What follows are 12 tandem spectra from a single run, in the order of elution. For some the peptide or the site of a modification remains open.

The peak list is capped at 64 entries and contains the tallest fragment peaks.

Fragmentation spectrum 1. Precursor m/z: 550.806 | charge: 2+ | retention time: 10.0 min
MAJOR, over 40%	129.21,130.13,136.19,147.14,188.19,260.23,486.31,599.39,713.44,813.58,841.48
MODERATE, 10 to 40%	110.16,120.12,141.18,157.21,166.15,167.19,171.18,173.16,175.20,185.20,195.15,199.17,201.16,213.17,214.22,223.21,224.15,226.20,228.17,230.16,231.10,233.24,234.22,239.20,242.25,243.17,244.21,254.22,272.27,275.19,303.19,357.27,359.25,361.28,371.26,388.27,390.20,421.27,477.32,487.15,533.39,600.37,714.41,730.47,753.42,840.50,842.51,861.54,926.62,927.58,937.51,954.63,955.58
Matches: {"RAEELNQLK": "95%"}
Cleavages seen: 7 of 8
Protein match: Nucleoprotein TPR (LOC412508, A0A7M7GU02)
Position in protein: 1394-1402
Annotated peaks:
| m/z | ion |
|---|---|
| 129.21 | a1 |
| 147.14 | y1 |
| 228.17 | b2 |
| 242.25 | y2-H2O |
| 260.23 | y2 |
| 357.27 | b3 |
| 371.26 | y3-NH3 |
| 388.27 | y3 |
| 486.31 | b4 |
| 487.15 | b4 M+1 |
| 599.39 | b5 |
| 600.37 | b5 M+1 |
| 713.44 | b6 |
| 714.41 | b6 M+1 |
| 841.48 | b7 |
| 842.51 | b7 M+1 |
| 937.51 | b8-NH3 |
| 954.63 | b8 |
| 955.58 | b8 M+1 |

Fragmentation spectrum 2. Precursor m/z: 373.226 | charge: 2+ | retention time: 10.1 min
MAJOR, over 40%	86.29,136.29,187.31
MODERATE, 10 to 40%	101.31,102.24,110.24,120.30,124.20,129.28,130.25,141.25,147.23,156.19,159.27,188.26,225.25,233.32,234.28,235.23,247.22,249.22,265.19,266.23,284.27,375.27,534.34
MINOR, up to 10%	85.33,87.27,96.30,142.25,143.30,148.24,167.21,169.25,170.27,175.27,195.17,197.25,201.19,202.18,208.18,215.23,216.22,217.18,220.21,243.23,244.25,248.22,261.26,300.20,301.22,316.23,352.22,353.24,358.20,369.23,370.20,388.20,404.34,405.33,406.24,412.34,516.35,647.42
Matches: no peptide assigned

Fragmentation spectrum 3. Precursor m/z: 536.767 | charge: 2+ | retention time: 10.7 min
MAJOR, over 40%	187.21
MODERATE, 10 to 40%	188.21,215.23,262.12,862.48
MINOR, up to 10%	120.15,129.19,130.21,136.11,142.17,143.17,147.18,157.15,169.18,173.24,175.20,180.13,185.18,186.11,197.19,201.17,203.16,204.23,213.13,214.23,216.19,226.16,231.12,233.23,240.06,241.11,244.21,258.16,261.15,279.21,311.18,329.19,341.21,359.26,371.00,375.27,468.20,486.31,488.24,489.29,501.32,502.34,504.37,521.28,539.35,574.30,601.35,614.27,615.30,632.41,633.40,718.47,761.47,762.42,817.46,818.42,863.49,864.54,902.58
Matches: unassigned

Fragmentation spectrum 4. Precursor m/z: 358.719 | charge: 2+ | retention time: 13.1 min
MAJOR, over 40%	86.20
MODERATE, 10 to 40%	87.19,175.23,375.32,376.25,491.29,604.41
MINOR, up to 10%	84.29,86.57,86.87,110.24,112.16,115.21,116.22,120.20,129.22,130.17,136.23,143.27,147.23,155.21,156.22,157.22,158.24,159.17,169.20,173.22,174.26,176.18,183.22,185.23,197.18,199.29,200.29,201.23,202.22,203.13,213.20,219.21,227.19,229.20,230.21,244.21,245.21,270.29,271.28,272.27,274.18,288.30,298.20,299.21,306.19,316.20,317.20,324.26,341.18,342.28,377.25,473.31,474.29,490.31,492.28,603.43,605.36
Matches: {"LLNATGK": "30%"}
Annotated peaks:
| m/z | ion |
|---|---|
| 129.22 | y1-H2O |
| 147.23 | y1 |
| 199.29 | a2 |
| 324.26 | b3-NH3 |
| 376.25 | y4 |
| 377.25 | y4 M+1 |
| 473.31 | y5-NH3 |
| 490.31 | y5 |
| 603.43 | y6 |

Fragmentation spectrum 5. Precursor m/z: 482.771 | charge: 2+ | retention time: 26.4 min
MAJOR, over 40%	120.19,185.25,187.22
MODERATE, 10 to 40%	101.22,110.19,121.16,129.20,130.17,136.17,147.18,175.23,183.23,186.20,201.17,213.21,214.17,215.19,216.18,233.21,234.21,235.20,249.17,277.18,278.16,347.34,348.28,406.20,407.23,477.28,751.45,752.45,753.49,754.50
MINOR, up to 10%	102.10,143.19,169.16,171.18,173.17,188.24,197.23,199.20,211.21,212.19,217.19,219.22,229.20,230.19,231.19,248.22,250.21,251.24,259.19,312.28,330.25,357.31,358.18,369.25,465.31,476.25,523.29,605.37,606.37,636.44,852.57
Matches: {"LVFEELSK": "98%"}
Cleavages seen: 6 of 7
Protein match: Very long-chain specific acyl-CoA dehydrogenase, mitochondrial (LOC412025, A0A7M7GP99)
Position in protein: 479-486
Annotated peaks:
| m/z | ion |
|---|---|
| 120.19 | imm(F) |
| 129.20 | y1-H2O |
| 147.18 | y1 |
| 185.25 | a2 |
| 213.21 | b2 |
| 234.21 | y2 |
| 330.25 | y3-NH3 |
| 347.34 | y3 |
| 476.25 | y4 |
| 605.37 | y5 |
| 752.45 | y6 |

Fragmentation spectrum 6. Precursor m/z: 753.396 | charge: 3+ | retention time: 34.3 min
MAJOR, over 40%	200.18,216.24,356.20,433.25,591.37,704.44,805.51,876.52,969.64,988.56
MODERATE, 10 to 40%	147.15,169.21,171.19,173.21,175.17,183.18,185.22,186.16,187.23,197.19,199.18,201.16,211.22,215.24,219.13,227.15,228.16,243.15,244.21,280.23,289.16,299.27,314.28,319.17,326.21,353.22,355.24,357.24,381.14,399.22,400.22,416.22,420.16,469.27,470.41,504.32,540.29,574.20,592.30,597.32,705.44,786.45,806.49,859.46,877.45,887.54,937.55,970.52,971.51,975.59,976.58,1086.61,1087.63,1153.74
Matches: no reliable match

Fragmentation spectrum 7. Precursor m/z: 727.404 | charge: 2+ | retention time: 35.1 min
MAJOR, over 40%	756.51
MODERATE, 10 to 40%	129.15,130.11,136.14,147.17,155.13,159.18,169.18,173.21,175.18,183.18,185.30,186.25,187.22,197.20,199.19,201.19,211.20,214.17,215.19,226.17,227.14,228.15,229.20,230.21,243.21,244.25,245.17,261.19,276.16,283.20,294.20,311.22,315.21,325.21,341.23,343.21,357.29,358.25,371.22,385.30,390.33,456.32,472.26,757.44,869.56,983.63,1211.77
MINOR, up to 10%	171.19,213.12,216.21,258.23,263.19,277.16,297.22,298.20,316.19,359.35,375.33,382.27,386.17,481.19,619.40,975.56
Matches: {"LEDLNLPNAVVTR": "98%"}
Cleavages seen: 8 of 12
Protein match: DNA polymerase epsilon subunit 3 (726923, A0A7M7M124)
Position in protein: 5-17
Annotated peaks:
| m/z | ion |
|---|---|
| 175.18 | y1 |
| 215.19 | a2 |
| 243.21 | b2 |
| 258.23 | y2-H2O |
| 276.16 | y2 |
| 357.29 | y3-H2O |
| 358.25 | b3 |
| 359.35 | b3 M+1 |
| 375.33 | y3 |
| 456.32 | y4-H2O |
| 756.51 | y7 |
| 757.44 | y7 M+1 |
| 869.56 | y8 |
| 983.63 | y9 |
| 1211.77 | y11 |

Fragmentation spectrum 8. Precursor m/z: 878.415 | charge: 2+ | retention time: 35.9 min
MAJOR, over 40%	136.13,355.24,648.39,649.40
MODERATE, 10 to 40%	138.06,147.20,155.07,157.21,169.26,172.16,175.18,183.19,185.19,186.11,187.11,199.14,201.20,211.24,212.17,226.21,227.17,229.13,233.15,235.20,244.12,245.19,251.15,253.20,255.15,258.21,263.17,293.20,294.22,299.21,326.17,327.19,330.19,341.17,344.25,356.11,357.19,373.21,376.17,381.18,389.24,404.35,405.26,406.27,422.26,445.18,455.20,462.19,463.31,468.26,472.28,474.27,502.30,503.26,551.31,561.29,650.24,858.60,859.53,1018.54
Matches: {"GNGDYVEYPIPEQFK": "99%"}
Cleavages seen: 9 of 14
Protein match: Adenylyl cyclase-associated protein 1 isoform X1 (LOC410158, A0A7M7R415)
Position in protein: 755-769
Annotated peaks:
| m/z | ion |
|---|---|
| 136.13 | imm(Y) |
| 147.20 | y1 |
| 155.07 | b2-NH3 |
| 172.16 | b2 |
| 201.20 | a3 |
| 229.13 | b3 |
| 294.22 | y2 |
| 326.17 | b4-H2O |
| 327.19 | b4-NH3 |
| 344.25 | b4 |
| 405.26 | y3-NH3 |
| 422.26 | y3 |
| 551.31 | y4 |
| 648.39 | y5 |
| 649.40 | y5 M+1 |
| 858.60 | y7 |

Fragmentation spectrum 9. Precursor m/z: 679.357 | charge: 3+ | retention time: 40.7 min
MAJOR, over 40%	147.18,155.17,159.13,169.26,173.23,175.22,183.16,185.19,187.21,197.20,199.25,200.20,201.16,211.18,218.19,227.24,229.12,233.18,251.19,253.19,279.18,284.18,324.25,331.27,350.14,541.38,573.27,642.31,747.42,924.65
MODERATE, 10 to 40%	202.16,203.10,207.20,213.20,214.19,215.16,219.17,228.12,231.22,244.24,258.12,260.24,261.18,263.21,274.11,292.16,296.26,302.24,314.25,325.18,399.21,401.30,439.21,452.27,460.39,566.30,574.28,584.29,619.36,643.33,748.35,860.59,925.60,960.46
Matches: {"HDWYQTESHVIVPILAK": "85%"}
Cleavages seen: 8 of 16
Protein match: Protein SGT1 homolog isoform X1 (551201, A0A7M7R7H1)
Position in protein: 22-38
Annotated peaks:
| m/z | ion |
|---|---|
| 147.18 | y1 |
| 159.13 | imm(W) |
| 218.19 | y2 |
| 253.19 | b2 |
| 331.27 | y3 |
| 439.21 | b3 |
| 541.38 | y5 |
| 642.31 | b10^2+ |
| 960.46 | b7 |

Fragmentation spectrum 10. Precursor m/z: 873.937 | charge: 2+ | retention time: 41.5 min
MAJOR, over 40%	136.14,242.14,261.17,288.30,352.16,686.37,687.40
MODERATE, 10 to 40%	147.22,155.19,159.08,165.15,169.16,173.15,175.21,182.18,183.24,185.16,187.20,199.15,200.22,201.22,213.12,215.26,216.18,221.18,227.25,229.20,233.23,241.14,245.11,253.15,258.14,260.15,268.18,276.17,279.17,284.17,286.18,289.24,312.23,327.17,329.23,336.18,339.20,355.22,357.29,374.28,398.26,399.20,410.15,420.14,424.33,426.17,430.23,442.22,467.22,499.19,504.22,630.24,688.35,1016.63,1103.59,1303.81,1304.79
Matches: unassigned

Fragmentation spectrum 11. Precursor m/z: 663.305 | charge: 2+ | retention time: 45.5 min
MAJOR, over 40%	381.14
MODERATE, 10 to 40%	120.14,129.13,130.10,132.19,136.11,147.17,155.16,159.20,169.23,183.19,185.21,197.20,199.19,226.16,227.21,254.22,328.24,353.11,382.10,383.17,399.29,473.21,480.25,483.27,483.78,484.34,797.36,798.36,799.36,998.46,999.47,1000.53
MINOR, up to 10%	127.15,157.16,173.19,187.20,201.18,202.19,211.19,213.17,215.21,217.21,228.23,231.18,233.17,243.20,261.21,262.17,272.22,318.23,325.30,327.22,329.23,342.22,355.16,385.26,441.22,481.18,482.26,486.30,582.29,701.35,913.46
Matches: no confident match

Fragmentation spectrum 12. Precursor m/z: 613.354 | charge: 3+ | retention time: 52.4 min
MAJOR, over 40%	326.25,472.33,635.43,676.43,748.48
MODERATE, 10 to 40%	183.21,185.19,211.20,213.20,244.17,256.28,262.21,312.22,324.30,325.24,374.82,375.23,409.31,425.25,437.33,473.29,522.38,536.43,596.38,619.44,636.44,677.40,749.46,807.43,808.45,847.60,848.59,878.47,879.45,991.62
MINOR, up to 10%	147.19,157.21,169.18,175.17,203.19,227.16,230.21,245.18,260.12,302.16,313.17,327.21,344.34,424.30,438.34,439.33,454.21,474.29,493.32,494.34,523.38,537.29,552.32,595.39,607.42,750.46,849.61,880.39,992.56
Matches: none found

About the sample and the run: Sample origin: Apis mellifera. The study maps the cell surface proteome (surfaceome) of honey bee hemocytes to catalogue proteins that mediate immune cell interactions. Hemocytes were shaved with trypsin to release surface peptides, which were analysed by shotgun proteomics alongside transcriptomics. Sample conditions: material: hemocytes; extract: cell-surface tryptic shaving peptides. Enzyme: trypsin. Instrument and fragmentation method: Orbitrap Exploris 240, HCD. Fragment masses are of low resolution, good to about 0.5 m/z.